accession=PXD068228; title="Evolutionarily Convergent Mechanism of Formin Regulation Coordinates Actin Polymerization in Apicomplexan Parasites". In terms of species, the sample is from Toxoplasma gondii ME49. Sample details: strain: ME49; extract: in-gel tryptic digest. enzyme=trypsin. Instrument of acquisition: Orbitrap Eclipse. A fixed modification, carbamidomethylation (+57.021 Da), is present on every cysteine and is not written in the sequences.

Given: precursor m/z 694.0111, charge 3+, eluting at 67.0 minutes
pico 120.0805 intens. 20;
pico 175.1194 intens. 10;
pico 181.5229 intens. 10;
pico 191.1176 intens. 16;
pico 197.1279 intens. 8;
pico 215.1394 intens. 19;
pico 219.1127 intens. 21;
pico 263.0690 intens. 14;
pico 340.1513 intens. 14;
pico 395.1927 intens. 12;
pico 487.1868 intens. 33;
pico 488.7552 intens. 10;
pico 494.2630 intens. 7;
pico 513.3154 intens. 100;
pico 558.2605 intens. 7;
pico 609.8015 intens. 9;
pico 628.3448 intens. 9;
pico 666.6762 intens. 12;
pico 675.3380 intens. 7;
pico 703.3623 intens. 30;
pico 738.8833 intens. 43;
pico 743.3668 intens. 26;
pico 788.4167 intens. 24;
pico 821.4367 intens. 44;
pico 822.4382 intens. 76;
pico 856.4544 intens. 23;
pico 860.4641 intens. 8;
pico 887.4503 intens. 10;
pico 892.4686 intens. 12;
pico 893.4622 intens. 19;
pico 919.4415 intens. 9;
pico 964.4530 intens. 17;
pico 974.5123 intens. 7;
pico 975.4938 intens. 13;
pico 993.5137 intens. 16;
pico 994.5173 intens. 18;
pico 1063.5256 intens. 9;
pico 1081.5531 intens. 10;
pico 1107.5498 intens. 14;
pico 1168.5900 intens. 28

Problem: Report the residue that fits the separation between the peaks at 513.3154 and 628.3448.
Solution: Between the peaks lies a gap of 115.0294, matching aspartate (D), for which the residue mass is 115.0269.

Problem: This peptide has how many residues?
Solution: 18 residues long.

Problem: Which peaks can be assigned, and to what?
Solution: y(1) +R 175.12 | y(4) +PQL 513.32 | y(5) +D 628.34 | y(6) +D 743.37 | y(7) +I 856.45 | y(8) +H 993.51 | y(9) +N 1107.55 | y(12)++ +GLQ 703.36 | y(13)++ +A 738.88 | y(14)++ +V 788.42 | y(16)++ +DM(ox) 919.44 | y(8)-H2O 975.49 | y(10)-NH3++ 609.80 | y(16)-CH4SO++ 887.45 | b(3)-H2O 340.15 | b(4)-H2O 487.19 | a(2) 215.14 | int(DM(ox)) 263.07 | y(8) isotope 994.52

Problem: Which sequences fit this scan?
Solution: ELDM(ox)VAGLQNHIDDPQLR
Reliability: confident, 99%

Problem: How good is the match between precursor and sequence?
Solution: Error +2.9 ppm vs. calculated m/z 694.0091.

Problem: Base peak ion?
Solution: m/z 513.3154 is labelled y(4), which refers to the last 4 residues (PQLR), charge 1+.